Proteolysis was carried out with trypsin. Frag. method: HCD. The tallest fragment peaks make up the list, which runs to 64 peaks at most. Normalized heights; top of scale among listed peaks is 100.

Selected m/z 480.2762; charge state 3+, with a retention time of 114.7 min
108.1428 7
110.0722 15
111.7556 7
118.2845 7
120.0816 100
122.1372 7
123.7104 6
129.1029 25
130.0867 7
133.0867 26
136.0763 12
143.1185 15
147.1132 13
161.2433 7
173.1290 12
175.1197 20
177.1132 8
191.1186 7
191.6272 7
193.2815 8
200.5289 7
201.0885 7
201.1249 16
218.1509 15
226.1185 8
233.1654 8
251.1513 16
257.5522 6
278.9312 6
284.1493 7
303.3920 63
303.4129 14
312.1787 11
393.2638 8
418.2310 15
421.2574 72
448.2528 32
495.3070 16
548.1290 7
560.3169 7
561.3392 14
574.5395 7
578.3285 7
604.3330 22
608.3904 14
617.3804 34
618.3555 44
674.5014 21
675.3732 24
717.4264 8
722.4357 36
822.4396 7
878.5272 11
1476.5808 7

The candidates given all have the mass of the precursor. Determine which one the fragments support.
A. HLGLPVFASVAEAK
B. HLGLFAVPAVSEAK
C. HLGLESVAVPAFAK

Choose A, HLGLPVFASVAEAK.

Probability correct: 0.99
Annotated peaks:
110.0722,imm. H
120.0816,imm. F
129.1029,y1-H2O
130.0867,y1-NH3
147.1132,y1
201.1249,y2-NH3
218.1509,y2
251.1513,b2
393.2638,a4
418.2310,y4
421.2574,b4
604.3330,y6
617.3804,b6
675.3732,y7
822.4396,y8